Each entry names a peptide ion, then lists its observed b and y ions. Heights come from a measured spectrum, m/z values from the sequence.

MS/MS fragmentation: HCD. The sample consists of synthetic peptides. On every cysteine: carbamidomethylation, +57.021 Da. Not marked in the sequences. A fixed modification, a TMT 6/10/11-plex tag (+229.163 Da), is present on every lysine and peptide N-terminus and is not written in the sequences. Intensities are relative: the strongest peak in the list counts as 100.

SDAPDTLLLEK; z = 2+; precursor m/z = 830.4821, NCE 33
317.2022 10 b1
376.2757 44 y1
432.2292 100 b2
503.2663 46 b3
505.3183 31 y2
618.4024 31 y3
715.3460 46 b5
731.4865 27 y4
816.3937 14 b6
844.5705 10 y5
929.4777 22 b7
945.6182 36 y6
1042.5618 28 b8
1060.6451 5 y7
1155.6459 17 b9
1157.6979 42 y8
1228.7350 35 y9
1284.6885 14 b10
1343.7620 8 y10

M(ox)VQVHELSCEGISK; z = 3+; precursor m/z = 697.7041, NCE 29
376.2757 49 y1
420.7336 47 b5 2+
463.3078 71 y2
485.2549 100 b6 2+
541.7969 75 b7 2+
576.3918 24 y3
585.3129 39 b8 2+
633.4133 63 y4
694.8557 33 y10 2+
703.4010 29 b4
729.8495 51 b10 2+
758.3603 45 b11 2+
762.4559 33 y5
814.9023 43 b12 2+
840.4599 8 b5
858.4183 8 b13 2+
922.4865 29 y6
969.5025 8 b6
1009.5186 47 y7
1122.6027 24 y8

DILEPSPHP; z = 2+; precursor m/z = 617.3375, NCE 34
116.0706 20 y1
253.1295 13 y2
345.1971 41 b1
350.1823 17 y3
437.2143 5 y4
458.2812 18 b2
534.2671 12 y5
559.8058 51 b8 2+
571.3653 30 b3
700.4079 100 b4
797.4606 10 b5
884.4927 79 b6
1118.6044 4 b8

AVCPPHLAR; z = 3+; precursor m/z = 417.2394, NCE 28
175.1190 18 y1
246.1561 12 y2
248.6532 9 y4 2+
297.1795 17 y5 2+
301.2073 12 b1
345.7059 58 y6 2+
359.2401 44 y3
400.2757 73 b2
425.7213 8 y7 2+
446.2390 20 b6 2+
475.2555 2 y8 2+
496.2990 57 y4
502.7811 4 b7 2+
538.2996 4 b8 2+
560.3064 100 b3
593.3518 78 y5
690.4045 32 y6
850.4352 2 y7

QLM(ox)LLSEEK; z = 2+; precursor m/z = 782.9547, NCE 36
358.2288 100 b1
376.2757 57 y1
471.3128 53 b2
505.3183 41 y2
618.3483 20 b3
634.3609 19 y3
721.3929 65 y4
731.4323 15 b4
834.4770 38 y5
844.5164 11 b5
931.5484 4 b6
947.5611 28 y6
1060.5909 6 b7
1094.5964 5 y7
1189.6335 6 b8
1207.6805 6 y8

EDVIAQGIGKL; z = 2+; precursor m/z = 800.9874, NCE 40
359.2128 15 b1
474.2397 100 b2
489.3598 7 y2
546.3813 23 y3
573.3082 45 b3
659.4653 4 y4
686.3922 27 b4
716.4868 16 y5
735.4401 1 b10 2+
757.4293 16 b5
844.5453 5 y6
885.4879 8 b6
915.5825 13 y7
942.5094 9 b7
1028.6665 4 y8
1055.5934 2 b8
1112.6149 2 b9
1127.7350 2 y9

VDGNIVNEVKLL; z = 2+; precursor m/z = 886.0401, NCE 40
329.2386 42 b1
444.2656 95 b2
501.2870 17 b3
602.4438 49 y3
615.3300 100 b4
701.5123 25 y4
728.4140 62 b5
763.9507 44 b10 2+
820.4928 10 b11 2+
827.4824 34 b6
830.5549 10 y5
941.5254 22 b7
944.5978 18 y6
1043.6663 11 y7
1070.5680 31 b8
1169.6364 16 b9
1327.8147 7 y10

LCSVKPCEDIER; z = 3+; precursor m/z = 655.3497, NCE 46
175.1190 100 y1
304.1616 10 y2
343.2543 28 b1
417.2456 71 y3
503.2849 26 b2
523.8253 22 b5 2+
532.2725 16 y4
590.3170 35 b3
652.3669 2 b7 2+
689.3854 20 b4
716.8882 3 b8 2+
731.3821 2 y10 2+
774.4017 14 b9 2+
821.3458 4 y6
895.4651 1 b11 2+
918.3986 31 y7
1275.6565 2 y8
1374.7249 1 y9

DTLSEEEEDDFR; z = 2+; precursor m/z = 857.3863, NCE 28
175.1190 8 y1
322.1874 100 y2
345.1971 13 b1
437.2143 23 y3
446.2448 6 b2
559.3289 7 b3
775.4035 9 b5
810.3264 4 y6
904.4461 6 b6
939.3690 5 y7
1033.4886 10 b7
1155.4436 5 y9
1277.5582 19 b9
1369.5754 9 y11
1392.5852 57 b10

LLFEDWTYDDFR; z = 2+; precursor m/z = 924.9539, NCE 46
175.1190 42 y1
322.1874 100 y2
343.2543 49 b1
437.2143 11 y3
456.3383 25 b2
552.2413 1 y4
603.4067 9 b3
715.3046 2 y5
732.4493 5 b4
816.3522 1 y6
847.4763 19 b5
1002.4316 5 y7

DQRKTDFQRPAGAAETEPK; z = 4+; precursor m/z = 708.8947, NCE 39
237.1679 19 y2 2+
345.1971 39 b1
376.2757 22 y1
401.5680 1 b6 3+
473.3285 100 y2
544.3348 2 b5 2+
545.3107 4 b9 3+
601.3406 2 b11 3+
601.8483 38 b6 2+
620.3478 2 b12 3+
629.3568 6 b3
667.7059 4 b14 3+
703.4188 13 y4
710.7200 11 b15 3+
735.4073 8 y16 3+
739.4118 7 b8 2+
744.4026 4 b16 3+
787.4168 14 b17 3+
815.9412 25 y13 2+
817.4623 4 b9 2+
830.1273 22 y18 3+
832.4614 4 y5
873.4547 5 y14 2+
903.4985 2 y6
1031.5570 4 y8
1065.5764 5 b15 2+
1102.5941 4 y9
1180.6216 5 b17 2+
1199.6470 5 y10
1202.6893 2 b6

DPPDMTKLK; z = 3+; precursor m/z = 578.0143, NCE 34
345.1971 64 b1
376.2757 9 y1
423.8125 2 y3 2+
442.2499 3 b2
474.3363 2 y4 2+
489.3598 5 y2
539.8566 47 y5 2+
597.3701 6 y6 2+
622.3415 3 b7 2+
645.8964 13 y7 2+
654.3297 16 b4
678.8835 4 b8 2+
694.4228 100 y8 2+

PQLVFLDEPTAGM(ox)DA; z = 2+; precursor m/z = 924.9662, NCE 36
205.0819 3 y2
352.1173 17 y3
409.1388 7 y4
455.2816 28 b2
480.1759 6 y5
568.3656 65 b3
667.4340 100 b4
678.2763 16 y7
814.5024 68 b5
927.5865 31 b6
1042.6134 78 b7
1171.6560 62 b8
1268.7089 2 b9
1369.7565 4 b10
1440.7936 2 b11

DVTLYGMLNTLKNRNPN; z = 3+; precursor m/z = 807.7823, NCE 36
230.1135 42 y2
344.1565 12 y3
345.1971 100 b1
444.2656 40 b2
500.2576 11 y4
545.3132 42 b3
593.3487 18 y8 2+
614.3005 20 y5
650.3702 18 y9 2+
658.3973 57 b4
800.9432 14 y12 2+
821.4606 41 b5
878.4821 71 b6
882.4749 14 y13 2+
904.5233 18 b12 2+
971.5584 17 y6
989.5407 16 y15 2+
1009.5226 48 b7
1039.0750 23 y16 2+
1039.5952 20 b14 2+
1122.6067 16 b8